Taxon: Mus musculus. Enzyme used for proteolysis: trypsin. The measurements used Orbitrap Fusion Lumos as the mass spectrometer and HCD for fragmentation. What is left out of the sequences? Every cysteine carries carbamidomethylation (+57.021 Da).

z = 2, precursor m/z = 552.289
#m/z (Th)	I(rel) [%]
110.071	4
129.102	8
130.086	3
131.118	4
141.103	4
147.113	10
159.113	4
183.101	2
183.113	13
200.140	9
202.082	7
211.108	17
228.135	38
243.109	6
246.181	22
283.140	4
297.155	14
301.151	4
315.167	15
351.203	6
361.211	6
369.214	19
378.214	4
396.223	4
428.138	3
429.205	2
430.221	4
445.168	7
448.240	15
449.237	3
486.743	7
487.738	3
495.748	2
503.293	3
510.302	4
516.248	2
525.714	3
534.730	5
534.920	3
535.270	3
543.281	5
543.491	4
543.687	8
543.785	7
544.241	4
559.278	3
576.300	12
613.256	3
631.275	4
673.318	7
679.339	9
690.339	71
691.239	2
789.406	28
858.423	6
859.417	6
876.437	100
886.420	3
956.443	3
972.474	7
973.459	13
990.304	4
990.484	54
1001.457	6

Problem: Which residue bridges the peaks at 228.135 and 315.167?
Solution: The gap amounts to 87.032; the matching residue is serine (S) at residue mass 87.032.

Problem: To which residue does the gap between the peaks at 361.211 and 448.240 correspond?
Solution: Spacing 87.029 -> serine (S), residue mass 87.032.

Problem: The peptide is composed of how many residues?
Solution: Number of residues: 10.

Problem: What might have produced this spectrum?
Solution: INSVNQSDVK (99%)

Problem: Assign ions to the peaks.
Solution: 129.102 y1-H2O; 130.086 y1-NH3; 147.113 y1; 200.140 a2; 202.082 int. NS; 211.108 b2-NH3; 228.135 b2; 243.109 int. NQ; 246.181 y2; 283.140 int. NSV-H2O; 297.155 b3-H2O; 301.151 int. NSV; 315.167 b3; 361.211 y3; 396.223 b4-H2O; 445.168 int. NQSD; 448.240 y4; 486.743 y9-H2O 2+; 495.748 y9 2+; 543.281 p-H2O 2+; 543.785 p-H2O 2+ iso1; 559.278 y5-NH3; 576.300 y5; 673.318 y6-NH3; 690.339 y6; 789.406 y7; 858.423 y8-H2O; 859.417 y8-NH3; 876.437 y8; 972.474 y9-H2O; 973.459 y9-NH3; 990.484 y9

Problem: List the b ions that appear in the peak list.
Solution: b2 and b3.